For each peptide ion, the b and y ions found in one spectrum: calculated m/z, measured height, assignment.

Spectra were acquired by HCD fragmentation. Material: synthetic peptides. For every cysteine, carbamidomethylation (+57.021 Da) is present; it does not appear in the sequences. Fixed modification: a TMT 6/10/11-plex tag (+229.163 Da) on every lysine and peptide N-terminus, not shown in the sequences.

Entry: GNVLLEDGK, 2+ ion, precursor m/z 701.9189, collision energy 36
287.192 [11] "b1+"
376.276 [8] "y1+"
401.235 [30] "b2+"
433.297 [100] "y2+"
500.303 [42] "b3+"
548.324 [24] "y3+"
613.387 [50] "b4+"
677.367 [26] "y4+"
726.471 [27] "b5+"
790.451 [34] "y5+"
855.514 [17] "b6+"
903.535 [28] "y6+"
970.541 [53] "b7+"
1002.603 [6] "y7+"
1027.562 [4] "b8+"
1116.646 [4] "y8+"

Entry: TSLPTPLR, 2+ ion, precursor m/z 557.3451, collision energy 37
175.119 [100] "y1+"
288.203 [3] "y2+"
331.218 [25] "b1+"
385.256 [14] "y3+"
418.250 [38] "b2+"
531.334 [92] "b3+"
583.356 [31] "y5+"
628.387 [9] "b4+"
696.440 [8] "y6+"
729.434 [67] "b5+"
783.472 [30] "y7+"
939.571 [22] "b7+"

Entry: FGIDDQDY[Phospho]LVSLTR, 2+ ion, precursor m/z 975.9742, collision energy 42
175.119 [100] "y1+"
276.167 [20] "y2+"
377.239 [38] "b1+"
389.251 [19] "y3+"
434.260 [53] "b2+"
476.283 [29] "y4+"
547.344 [28] "b3+"
575.351 [11] "y5+"
662.371 [60] "b4+"
777.398 [43] "b5+"
905.457 [9] "b6+"
931.465 [25] "y7+"
1020.484 [59] "b7+"
1263.513 [11] "b8+"
1289.577 [7] "y10+"

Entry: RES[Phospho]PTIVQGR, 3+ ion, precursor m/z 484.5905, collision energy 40
175.119 [45] "y1+"
193.639 [59] "b1++"
230.137 [3] "y4++"
232.140 [20] "y2+"
258.161 [58] "b2++"
286.679 [2] "y5++"
341.660 [17] "b3++"
360.199 [59] "y3+"
385.730 [4] "y7++"
386.271 [8] "b1+"
459.267 [100] "y4+"
515.314 [5] "b2+"
546.786 [3] "b7++"
572.352 [47] "y5+"
673.399 [22] "y6+"
770.452 [68] "y7+"

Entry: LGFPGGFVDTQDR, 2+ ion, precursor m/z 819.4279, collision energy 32
175.119 [54] "y1+"
290.146 [3] "y2+"
343.254 [36] "b1+"
400.276 [38] "b2+"
418.204 [3] "y3+"
519.252 [100] "y4+"
546.259 [4] "y10++"
547.344 [87] "b3+"
634.279 [6] "y5+"
644.397 [2] "b4+"
701.418 [4] "b5+"
733.348 [3] "y6+"
758.440 [9] "b6+"
880.416 [2] "y7+"
905.508 [16] "b7+"
937.437 [4] "y8+"
994.459 [7] "y9+"
1004.577 [11] "b8+"
1091.512 [73] "y10+"
1119.604 [45] "b9+"
1220.651 [5] "b10+"
1238.580 [8] "y11+"
1295.601 [31] "y12+"
1348.710 [2] "b11+"
1463.737 [18] "b12+"

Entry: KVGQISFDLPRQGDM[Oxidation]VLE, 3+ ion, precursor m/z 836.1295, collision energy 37
148.060 [10] "y1+"
261.145 [13] "y2+"
294.218 [8] "b1++"
343.752 [6] "b2++"
372.263 [10] "b3++"
436.292 [45] "b4++"
492.834 [17] "b5++"
536.350 [17] "b6++"
587.428 [7] "b1+"
609.884 [4] "b7++"
667.398 [100] "b8++"
686.497 [3] "b2+"
723.940 [11] "b9++"
743.518 [2] "b3+"
772.466 [1] "b10++"
850.517 [1] "b11++"
871.577 [5] "b4+"
984.661 [1] "b5+"
1000.570 [15] "b14++"
1060.509 [1] "y9+"
1071.693 [1] "b6+"
1074.088 [2] "b15++"
1173.593 [2] "y10+"
1333.788 [4] "b8+"

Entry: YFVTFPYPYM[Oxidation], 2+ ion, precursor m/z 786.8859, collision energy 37
166.053 [40] "y1+"
329.117 [53] "y2+"
393.234 [27] "b1+"
426.169 [80] "y3+"
540.302 [54] "b2+"
589.233 [4] "y4+"
639.370 [60] "b3+"
686.285 [3] "y5+"
740.418 [100] "b4+"
887.486 [84] "b5+"
984.539 [10] "b6+"
1147.603 [17] "b7+"

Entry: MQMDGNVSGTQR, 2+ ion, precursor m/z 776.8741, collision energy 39
175.119 [55] "y1+"
303.178 [9] "y2+"
361.211 [54] "b1+"
404.225 [4] "y3+"
489.269 [47] "b2+"
548.279 [13] "y5+"
620.310 [14] "b3+"
647.347 [7] "y6+"
735.337 [55] "b4+"
761.390 [3] "y7+"
792.358 [13] "b5+"
818.411 [100] "y8+"
906.401 [47] "b6+"
933.438 [12] "y9+"
1005.469 [12] "b7+"
1064.479 [13] "y10+"
1092.502 [7] "b8+"
1149.523 [5] "b9+"
1192.537 [14] "y11+"
1250.571 [2] "b10+"

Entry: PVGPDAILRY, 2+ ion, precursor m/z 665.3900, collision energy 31
182.081 [2] "y1+"
338.182 [4] "y2+"
426.291 [24] "b2+"
451.266 [3] "y3+"
483.313 [13] "b3+"
564.350 [2] "y4+"
574.853 [45] "b9++"
635.388 [100] "y5+"
695.393 [93] "b5+"
750.414 [2] "y6+"
766.430 [33] "b6+"
847.467 [13] "y7+"
879.514 [32] "b7+"
904.489 [31] "y8+"
992.598 [16] "b8+"
1003.557 [11] "y9+"

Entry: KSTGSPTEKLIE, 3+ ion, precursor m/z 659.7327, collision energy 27
148.060 [5] "y1+"
261.145 [10] "y2+"
294.218 [14] "b1++"
337.734 [14] "b2++"
388.258 [29] "b3++"
416.768 [24] "b4++"
460.284 [100] "b5++"
529.818 [24] "y7++"
559.335 [24] "b7++"
587.428 [5] "b1+"
623.856 [38] "b8++"
731.486 [29] "y4+"
802.485 [14] "b9++"
859.027 [10] "b10++"
860.529 [14] "y5+"
919.561 [24] "b5+"
961.577 [5] "y6+"
1058.630 [33] "y7+"
1202.683 [10] "y9+"
1390.763 [5] "y11+"

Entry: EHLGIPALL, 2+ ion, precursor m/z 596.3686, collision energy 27
245.186 [12] "y2+"
316.223 [1] "y3+"
333.692 [5] "b4++"
390.234 [34] "b5++"
413.276 [62] "y4+"
438.761 [12] "b6++"
474.279 [100] "b7++"
496.272 [4] "b2+"
526.360 [1] "y5+"
530.821 [41] "b8++"
609.356 [4] "b3+"
666.377 [9] "b4+"
779.461 [66] "b5+"
947.551 [4] "b7+"